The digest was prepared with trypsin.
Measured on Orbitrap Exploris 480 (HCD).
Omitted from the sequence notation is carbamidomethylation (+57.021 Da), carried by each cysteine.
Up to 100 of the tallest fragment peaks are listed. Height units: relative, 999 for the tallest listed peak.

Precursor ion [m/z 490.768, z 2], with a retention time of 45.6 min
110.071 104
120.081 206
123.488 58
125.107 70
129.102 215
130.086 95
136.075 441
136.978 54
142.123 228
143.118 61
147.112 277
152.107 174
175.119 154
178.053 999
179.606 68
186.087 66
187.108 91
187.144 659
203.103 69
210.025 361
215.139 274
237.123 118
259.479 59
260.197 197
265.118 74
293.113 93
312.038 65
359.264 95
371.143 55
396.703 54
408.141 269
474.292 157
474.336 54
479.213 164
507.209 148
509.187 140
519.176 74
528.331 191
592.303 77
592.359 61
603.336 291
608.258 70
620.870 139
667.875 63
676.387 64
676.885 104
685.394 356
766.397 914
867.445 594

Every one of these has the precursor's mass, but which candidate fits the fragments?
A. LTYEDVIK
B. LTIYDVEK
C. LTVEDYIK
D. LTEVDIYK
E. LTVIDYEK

A fits best.

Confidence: confident, 99%
Assigned peaks:
y6	766.40
a2	187.14
y7	867.45
imm(Y)	136.08
y5	603.34
y1	147.11
b2	215.14
int. YED	408.14
y1-H2O	129.10
y2	260.20
y4	474.29
int. YEDV	507.21
int. TYED	509.19
int. TY-CO	237.12
y1-NH3	130.09
y3	359.26
int. YE	293.11
int. TY	265.12